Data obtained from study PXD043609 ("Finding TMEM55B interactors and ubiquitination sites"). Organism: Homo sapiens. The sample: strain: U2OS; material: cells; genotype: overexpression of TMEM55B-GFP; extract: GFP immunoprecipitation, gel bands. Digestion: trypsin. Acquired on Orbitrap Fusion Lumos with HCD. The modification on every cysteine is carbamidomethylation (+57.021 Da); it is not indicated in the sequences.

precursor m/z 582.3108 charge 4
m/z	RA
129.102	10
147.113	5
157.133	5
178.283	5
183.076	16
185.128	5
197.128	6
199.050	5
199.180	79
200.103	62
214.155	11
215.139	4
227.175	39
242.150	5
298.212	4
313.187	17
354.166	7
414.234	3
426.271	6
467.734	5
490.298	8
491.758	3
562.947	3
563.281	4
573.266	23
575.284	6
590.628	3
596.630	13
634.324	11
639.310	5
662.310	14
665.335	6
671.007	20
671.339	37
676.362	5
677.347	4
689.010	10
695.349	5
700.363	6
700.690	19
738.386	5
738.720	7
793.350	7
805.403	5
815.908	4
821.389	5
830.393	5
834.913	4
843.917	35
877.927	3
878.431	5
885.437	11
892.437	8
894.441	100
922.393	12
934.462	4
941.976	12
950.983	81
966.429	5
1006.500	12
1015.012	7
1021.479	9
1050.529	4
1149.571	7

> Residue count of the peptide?
21 residues long.

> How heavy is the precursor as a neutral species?
2325.214 Da, from (m/z − 1.00728) × 4.

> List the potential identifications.
ILAQITGTEHLKESEADNTKK - 0.99

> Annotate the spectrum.
147.113 -> y1 +K | 490.298 -> y4 +NTK | 676.362 -> y6 +AD | 805.403 -> y7 +E | 892.437 -> y8 +S | 1021.479 -> y9 +E | 1149.571 -> y10 +K | 700.363 -> y12 2+ +HL | 843.917 -> y15 2+ +GTE | 562.947 -> y15 3+ | 894.441 -> y16 2+ +T | 596.630 -> y16 3+ | 950.983 -> y17 2+ +I | 634.324 -> y17 3+ | 1015.012 -> y18 2+ +Q | 1050.529 -> y19 2+ +A | 700.690 -> y19 3+ | 738.386 -> y20 3+ +L | 227.175 -> b2 +IL | 298.212 -> b3 +A | 426.271 -> b4 +Q | 129.102 -> y1-H2O | 834.913 -> y15-H2O 2+ | 885.437 -> y16-H2O 2+ | 941.976 -> y17-H2O 2+ | 1006.500 -> y18-NH3 2+ | 199.180 -> a2 | 157.133 -> internal LA-CO | 185.128 -> internal LA | 197.128 -> internal IT-H2O | 200.103 -> internal AQ | 214.155 -> internal QI-CO | 215.139 -> internal IT | 242.150 -> internal QI | 313.187 -> internal LAQ | 414.234 -> internal AQIT | 563.281 -> y15 3+ M+1 | 738.720 -> y20 3+ M+1